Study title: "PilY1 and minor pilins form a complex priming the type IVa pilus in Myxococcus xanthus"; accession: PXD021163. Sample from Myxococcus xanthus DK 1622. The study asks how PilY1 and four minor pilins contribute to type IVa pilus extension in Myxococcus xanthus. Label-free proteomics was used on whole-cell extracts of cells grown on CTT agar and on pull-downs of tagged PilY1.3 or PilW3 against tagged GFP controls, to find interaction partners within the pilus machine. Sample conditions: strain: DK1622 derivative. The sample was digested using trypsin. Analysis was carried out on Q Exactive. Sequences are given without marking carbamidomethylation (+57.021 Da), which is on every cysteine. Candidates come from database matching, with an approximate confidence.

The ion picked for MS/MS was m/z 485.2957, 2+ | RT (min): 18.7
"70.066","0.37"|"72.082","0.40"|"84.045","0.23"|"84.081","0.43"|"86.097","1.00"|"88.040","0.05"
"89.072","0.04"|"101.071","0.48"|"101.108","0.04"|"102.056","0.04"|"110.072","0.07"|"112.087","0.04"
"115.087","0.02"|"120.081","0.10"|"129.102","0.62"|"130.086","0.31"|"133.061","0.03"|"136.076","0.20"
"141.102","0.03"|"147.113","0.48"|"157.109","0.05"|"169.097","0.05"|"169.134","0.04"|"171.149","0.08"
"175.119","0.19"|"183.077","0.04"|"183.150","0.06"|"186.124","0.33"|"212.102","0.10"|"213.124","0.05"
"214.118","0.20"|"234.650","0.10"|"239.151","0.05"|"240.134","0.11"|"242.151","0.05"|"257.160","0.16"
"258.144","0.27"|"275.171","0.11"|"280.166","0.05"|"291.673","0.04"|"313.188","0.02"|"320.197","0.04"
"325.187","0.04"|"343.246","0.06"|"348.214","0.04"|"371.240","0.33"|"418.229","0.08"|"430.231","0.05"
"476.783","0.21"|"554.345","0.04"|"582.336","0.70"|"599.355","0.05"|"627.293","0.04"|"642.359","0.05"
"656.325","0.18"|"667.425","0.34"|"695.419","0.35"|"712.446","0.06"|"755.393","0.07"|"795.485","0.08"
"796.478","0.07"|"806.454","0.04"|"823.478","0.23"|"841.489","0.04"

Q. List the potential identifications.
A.
1. RTLPNLQK | 99%

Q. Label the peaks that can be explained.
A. {"immonium P": 70.066, "immonium Q-NH3": 84.045, "immonium K-NH3": 84.081, "immonium L/I": 86.097, "immonium Q": 101.071, "immonium K": 101.108, "immonium R-NH3": 112.087, "y1-H2O": 129.102, "y1-NH3": 130.086, "y1": 147.113, "internal PN": 212.102, "b4^2": 234.650, "internal LQ": 242.151, "y2-H2O": 257.160, "y2-NH3": 258.144, "y2": 275.171, "b5^2": 291.673, "internal LPN": 325.187, "a3": 343.246, "b6^2": 348.214, "b3": 371.240, "prec-NH3^2": 476.783, "b5": 582.336, "y5": 599.355, "a6": 667.425, "b6": 695.419, "a7": 795.485, "b7-NH3": 806.454, "b7": 823.478}

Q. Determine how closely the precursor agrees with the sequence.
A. The calculated m/z equals 485.2956; accordingly, the error equals +0.1 ppm.

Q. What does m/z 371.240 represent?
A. That's b3 at m/z 371.240, in other words the first 3 residues (RTL), charge 1+.

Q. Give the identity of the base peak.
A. For m/z 86.097, the assignment is immonium L/I: the immonium ion of leucine or isoleucine.

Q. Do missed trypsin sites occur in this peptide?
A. Missed cleavage count: 1; located after R1.